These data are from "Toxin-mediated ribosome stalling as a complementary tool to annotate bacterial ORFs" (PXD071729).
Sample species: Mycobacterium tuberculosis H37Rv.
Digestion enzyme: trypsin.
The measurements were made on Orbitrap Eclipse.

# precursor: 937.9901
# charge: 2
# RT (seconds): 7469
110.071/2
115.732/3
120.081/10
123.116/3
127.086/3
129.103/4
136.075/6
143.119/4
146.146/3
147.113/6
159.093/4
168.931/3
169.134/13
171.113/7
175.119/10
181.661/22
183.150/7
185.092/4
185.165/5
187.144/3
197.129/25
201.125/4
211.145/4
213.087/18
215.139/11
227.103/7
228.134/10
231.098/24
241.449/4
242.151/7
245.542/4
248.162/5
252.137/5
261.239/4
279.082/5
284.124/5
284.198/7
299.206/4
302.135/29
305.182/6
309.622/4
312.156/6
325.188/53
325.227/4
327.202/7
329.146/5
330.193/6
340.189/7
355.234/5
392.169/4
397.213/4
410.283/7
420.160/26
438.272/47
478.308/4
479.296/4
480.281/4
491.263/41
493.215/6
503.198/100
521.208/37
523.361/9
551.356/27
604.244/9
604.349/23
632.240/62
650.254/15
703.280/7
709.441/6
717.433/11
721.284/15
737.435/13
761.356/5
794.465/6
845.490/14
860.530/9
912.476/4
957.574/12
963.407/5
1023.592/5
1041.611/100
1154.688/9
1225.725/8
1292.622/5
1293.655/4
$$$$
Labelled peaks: 147.113 y1 +K | 248.162 y2 +T | 305.182 y3 +G | 491.263 y4 +W | 604.349 y5 +I | 717.433 y6 +I | 845.490 y7 +Q | 1041.611 y9 +PV | 1154.688 y10 +I | 1225.725 y11 +A | 420.160 b3 +C(pyrocam)YL | 521.208 b4 +T | 650.254 b5 +E | 721.284 b6 +A | 129.103 y1-H2O | 1023.592 y9-H2O | 503.198 b4-H2O | 632.240 b5-H2O | 703.280 b6-H2O | 279.082 a2 | 392.169 a3 | 493.215 a4 | 169.134 PV-CO internal | 183.150 IP-CO internal | 187.144 LT-CO internal | 197.129 PV internal | 211.145 IP internal | 213.087 TE-H2O internal | 215.139 LT internal | 228.134 VQ internal | 231.098 TE internal | 242.151 QI internal | 284.124 TEA-H2O internal | 302.135 TEA internal | 325.188 PVQ internal | 355.234 QII internal | 438.272 IPVQ internal | 551.356 PVQII internal | 737.435 PVQIIW internal | 136.075 immonium Y | 159.093 immonium W
Suggested sequence: C(pyrocam)YLTEAIPVQIIWGTK
Conf.: favoured
Observed mass: 1873.966 Da